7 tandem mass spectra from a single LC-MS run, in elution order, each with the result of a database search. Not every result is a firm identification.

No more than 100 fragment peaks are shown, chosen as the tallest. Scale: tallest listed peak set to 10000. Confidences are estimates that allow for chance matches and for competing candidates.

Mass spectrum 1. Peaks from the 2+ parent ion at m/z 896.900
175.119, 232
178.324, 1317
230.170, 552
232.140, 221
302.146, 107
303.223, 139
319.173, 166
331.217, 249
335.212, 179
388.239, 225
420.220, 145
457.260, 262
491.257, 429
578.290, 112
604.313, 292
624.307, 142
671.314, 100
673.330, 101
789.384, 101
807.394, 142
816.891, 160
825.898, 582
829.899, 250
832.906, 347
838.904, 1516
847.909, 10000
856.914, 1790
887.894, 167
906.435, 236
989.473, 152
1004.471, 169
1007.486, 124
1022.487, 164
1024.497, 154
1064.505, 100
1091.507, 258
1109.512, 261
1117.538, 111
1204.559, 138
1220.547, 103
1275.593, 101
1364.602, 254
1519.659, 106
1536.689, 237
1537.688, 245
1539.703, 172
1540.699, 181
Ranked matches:
  (tmt)-TGSESSQTGAS(ph)ATSGR, probability 45%
  (tmt)-TGSES(ph)SQTGASATSGR, probability 35%
  (tmt)-TGSESSQT(ph)GASATSGR, probability 10%
  (tmt)-TGS(ph)ESSQTGASATSGR, probability 5%
Annotated peaks for the leading candidate:
847.909 → precursor-98(2+)
230.170 → cleaved tag
491.257 → y5
604.313 → b4
457.260 → b3-18
1091.507 → y12-98
1364.602 → y15-98
331.217 → b1
906.435 → b7
175.119 → y1
388.239 → b2
232.140 → y2
1004.471 → y11-98
887.894 → precursor-18(2+)
319.173 → y3
989.473 → b8-18
420.220 → y4
303.223 → a1
1204.559 → b11-98
1007.486 → b8
1117.538 → b10-18
302.146 → y3-17
1220.547 → y13-98
1275.593 → b12-98
673.330 → b5-18
789.384 → y9-98
1064.505 → b9

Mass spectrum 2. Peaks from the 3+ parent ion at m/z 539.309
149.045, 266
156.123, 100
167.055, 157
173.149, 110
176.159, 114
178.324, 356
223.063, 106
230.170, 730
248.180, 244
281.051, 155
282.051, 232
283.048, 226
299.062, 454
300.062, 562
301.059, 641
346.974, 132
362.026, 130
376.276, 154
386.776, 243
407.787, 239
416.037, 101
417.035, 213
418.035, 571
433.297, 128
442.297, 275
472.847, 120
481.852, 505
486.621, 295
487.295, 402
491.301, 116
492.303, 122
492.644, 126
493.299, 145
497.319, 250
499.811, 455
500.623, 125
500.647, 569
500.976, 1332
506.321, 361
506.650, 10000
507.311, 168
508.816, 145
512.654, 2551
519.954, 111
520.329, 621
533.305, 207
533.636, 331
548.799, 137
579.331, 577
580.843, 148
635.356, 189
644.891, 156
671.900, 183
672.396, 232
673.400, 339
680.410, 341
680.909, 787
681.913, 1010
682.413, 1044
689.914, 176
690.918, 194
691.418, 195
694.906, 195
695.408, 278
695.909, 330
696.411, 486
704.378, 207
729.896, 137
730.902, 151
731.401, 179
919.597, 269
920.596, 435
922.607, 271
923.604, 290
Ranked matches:
  (tmt)-AK(tmt)RS(ph)DSGK(tmt), probability 98%
Chemical formula: C57[13C]12H122N16[15N]3O22P
Intensity explained: 39%
Bonds covered: 5 of 7
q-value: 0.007
Annotated peaks:
506.650 → precursor-98(3+)
230.170 → cleaved tag
520.329 → y3
499.811 → b5-98(2+)
533.636 → precursor-17(3+)
442.297 → b4-98(2+)
407.787 → b3(2+)
533.305 → precursor-18(3+)
704.378 → y5-98
635.356 → y4
376.276 → y1
548.799 → b5(2+)
433.297 → y2

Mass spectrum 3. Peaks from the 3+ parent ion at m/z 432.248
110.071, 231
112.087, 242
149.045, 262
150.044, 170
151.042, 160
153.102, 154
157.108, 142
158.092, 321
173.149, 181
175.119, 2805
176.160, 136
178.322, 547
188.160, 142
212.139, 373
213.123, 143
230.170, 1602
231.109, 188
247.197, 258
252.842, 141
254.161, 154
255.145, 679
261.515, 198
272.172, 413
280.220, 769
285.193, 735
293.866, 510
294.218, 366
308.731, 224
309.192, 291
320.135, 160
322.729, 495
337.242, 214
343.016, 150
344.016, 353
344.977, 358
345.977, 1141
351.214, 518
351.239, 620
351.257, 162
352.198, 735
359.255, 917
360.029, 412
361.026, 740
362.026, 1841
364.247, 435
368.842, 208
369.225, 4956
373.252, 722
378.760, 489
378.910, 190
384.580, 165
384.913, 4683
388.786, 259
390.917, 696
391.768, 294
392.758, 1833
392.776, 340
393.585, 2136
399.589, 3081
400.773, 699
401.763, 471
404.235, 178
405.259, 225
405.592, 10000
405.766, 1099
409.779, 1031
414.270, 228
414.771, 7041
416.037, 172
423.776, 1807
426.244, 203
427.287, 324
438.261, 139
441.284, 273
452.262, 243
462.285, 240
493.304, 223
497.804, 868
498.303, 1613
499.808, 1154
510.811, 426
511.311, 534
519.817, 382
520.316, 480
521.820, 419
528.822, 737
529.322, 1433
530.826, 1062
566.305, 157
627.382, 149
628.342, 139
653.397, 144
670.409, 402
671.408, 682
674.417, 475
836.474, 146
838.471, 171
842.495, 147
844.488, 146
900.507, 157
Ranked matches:
  (tmt)-K(tmt)GTT(ph)PPR, probability 95%
  (tmt)-K(tmt)GT(ph)TPPR, probability 5%
Chemical formula: C48[13C]8H98N13[15N]2O17P
Intensity explained: 32%
Bonds covered: 6 of 6
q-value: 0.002
Annotated peaks for the leading candidate:
414.771 → b4-98(2+)
369.225 → y3
399.589 → precursor-98(3+)
175.119 → y1
230.170 → cleaved tag
352.198 → y3-17
373.252 → b3(2+)
255.145 → y2-17
351.214 → y3-18
322.729 → b2(2+)
364.247 → b3-18(2+)
272.172 → y2
294.218 → b1(2+)
158.092 → y1-17
452.262 → y4-98
112.087 → imm R-17
426.244 → precursor-18(3+)
254.161 → y2-18
157.108 → y1-18

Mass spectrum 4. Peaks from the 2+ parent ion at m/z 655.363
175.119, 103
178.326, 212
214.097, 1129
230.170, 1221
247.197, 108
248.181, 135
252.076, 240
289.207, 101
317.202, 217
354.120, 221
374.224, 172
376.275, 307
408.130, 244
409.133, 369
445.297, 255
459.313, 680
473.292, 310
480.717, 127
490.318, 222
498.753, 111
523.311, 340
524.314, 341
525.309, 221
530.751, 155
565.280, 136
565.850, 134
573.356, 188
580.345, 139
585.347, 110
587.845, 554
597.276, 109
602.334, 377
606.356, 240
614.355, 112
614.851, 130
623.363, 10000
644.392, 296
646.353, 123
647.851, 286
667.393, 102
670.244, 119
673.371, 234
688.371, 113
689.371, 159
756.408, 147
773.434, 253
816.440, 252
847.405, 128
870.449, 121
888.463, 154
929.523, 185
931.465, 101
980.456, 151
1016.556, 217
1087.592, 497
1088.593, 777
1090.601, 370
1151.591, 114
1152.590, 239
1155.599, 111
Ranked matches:
  (tmt)-SGVEAM(ox)NK(tmt), probability 90%
Chemical formula: C49[13C]8H98N12[15N]2O18S
Intensity explained: 59%
Bonds covered: 7 of 7
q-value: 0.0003
Annotated peaks:
623.363 → precursor-64(2+)
230.170 → cleaved tag
602.334 → b4
473.292 → b3
376.275 → y1
644.392 → y4-64
445.297 → a3
773.434 → y5-64
673.371 → b5
490.318 → y2
317.202 → b1
573.356 → y3-64
929.523 → y7-64
374.224 → b2
756.408 → b6-64
646.353 → precursor-18(2+)
870.449 → b7-64
289.207 → a1

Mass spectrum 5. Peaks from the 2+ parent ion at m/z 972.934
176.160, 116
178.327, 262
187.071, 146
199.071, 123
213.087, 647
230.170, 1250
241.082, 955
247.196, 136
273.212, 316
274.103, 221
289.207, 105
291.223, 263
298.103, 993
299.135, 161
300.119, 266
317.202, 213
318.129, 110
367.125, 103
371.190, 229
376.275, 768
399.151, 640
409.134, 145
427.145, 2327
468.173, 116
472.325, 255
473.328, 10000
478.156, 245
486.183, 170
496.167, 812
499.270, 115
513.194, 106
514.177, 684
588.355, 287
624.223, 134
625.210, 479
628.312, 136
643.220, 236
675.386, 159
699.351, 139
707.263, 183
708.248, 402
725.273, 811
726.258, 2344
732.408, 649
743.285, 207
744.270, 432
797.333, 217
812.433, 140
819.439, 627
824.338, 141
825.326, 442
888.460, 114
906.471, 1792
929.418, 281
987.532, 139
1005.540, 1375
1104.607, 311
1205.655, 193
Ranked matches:
  (ac)-S(ph)EGESQTVVSSGSDPK(tmt), probability 98%
Chemical formula: C73[13C]4H127N19[15N]O36P
Intensity explained: 68%
Bonds covered: 10 of 15
Annotated peaks:
473.328 → y2
427.145 → b4-98
906.471 → y7
1005.540 → y8
230.170 → cleaved tag
298.103 → b3-98
241.082 → b2-98
376.275 → y1
514.177 → b5-98
732.408 → y5
213.087 → internal DP
819.439 → y6
1104.607 → y9
588.355 → y3
300.119 → internal SDP
274.103 → internal GES
743.285 → b7-98
1205.655 → y10
675.386 → y4
187.071 → internal EG
987.532 → y8-18
888.460 → y7-18

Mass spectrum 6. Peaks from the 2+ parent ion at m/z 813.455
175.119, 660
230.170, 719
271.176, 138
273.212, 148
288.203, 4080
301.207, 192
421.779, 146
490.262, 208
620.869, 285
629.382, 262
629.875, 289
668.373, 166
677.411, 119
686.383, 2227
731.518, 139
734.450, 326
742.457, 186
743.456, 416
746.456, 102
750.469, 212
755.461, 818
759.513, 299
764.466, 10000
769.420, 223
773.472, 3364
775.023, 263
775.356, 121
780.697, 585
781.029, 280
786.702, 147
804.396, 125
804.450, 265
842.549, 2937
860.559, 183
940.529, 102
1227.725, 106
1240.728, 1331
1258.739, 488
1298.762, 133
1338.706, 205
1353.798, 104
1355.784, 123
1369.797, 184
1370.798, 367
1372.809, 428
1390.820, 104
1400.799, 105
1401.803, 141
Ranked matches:
  (tmt)-ATK(tmt)T(ph)PVSDLR, probability 99%
Chemical formula: C62[13C]8H123N16[15N]2O23P
Intensity explained: 71%
Bonds covered: 6 of 9
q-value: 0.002
Annotated peaks:
764.466 → precursor-98(2+)
288.203 → y2
842.549 → b4-98
686.383 → y6
1240.728 → b8-98
230.170 → cleaved tag
175.119 → y1
759.513 → b3
620.869 → b8-98(2+)
804.450 → precursor-18(2+)
769.420 → y7-98
490.262 → y4
1338.706 → b8
301.207 → b1
668.373 → y6-18
273.212 → a1
731.518 → a3
271.176 → y2-17
677.411 → b9-98(2+)
1227.725 → y9-98
940.529 → b4

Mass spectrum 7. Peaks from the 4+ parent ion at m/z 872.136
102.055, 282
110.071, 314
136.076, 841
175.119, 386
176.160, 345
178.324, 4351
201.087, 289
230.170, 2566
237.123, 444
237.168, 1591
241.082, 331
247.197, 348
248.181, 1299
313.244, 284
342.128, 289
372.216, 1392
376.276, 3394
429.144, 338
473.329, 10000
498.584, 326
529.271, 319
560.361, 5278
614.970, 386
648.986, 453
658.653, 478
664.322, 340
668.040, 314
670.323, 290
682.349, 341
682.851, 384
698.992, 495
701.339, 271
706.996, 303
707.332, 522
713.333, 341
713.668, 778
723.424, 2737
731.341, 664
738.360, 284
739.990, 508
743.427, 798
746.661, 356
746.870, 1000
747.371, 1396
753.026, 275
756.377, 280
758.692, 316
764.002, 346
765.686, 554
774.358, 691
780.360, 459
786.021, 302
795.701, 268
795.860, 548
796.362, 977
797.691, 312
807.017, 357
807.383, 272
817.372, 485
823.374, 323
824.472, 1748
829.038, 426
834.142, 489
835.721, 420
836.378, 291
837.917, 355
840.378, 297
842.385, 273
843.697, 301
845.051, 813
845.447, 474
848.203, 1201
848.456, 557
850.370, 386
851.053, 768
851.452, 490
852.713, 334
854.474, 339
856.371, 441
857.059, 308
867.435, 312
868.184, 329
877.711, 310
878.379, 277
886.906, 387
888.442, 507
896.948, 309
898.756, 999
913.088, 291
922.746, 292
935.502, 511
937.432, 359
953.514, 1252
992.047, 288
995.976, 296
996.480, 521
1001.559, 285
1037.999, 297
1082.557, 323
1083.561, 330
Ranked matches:
  (tmt)-IERDS(ph)REHEEPTTS(ph)EM(ox)AEETYSPK(tmt), probability 40%
  (tmt)-IERDS(ph)REHEEPTT(ph)SEM(ox)AEETYSPK(tmt), probability 25%
  (tmt)-IERDS(ph)REHEEPT(ph)TSEM(ox)AEETYSPK(tmt), probability 25%
Annotated peaks for the leading candidate:
473.329 → y2
560.361 → y3
376.276 → y1
723.424 → y4
230.170 → cleaved tag
824.472 → y5
237.168 → y2(2+)
747.371 → b10-98(2+) M+1
372.216 → b4(2+)
953.514 → y6
746.870 → b10-98(2+)
796.362 → b10(2+) M+1
136.076 → imm Y
743.427 → b4
731.341 → b9(2+)
795.860 → b10(2+)
935.502 → y6-18
682.851 → b9-98(2+) M+1
682.349 → b9-98(2+)
1083.561 → y7 M+1
1082.557 → y7
110.071 → imm H
201.087 → internal AE
102.055 → imm E

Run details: Species: Mus musculus. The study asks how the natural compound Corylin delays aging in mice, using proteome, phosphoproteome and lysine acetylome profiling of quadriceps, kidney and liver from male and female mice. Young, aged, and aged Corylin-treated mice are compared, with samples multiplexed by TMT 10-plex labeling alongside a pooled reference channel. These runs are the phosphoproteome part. The sample: strain: C57BL/6J; material: quadriceps muscle; extract: TiO2 phosphopeptide enrichment (acetyl-lysine flow-through); sex: male; mixed groups: young, aged, aged + Corylin, pooled reference. The proteins were cleaved with trypsin. The instrument in this experiment was Orbitrap Fusion Lumos.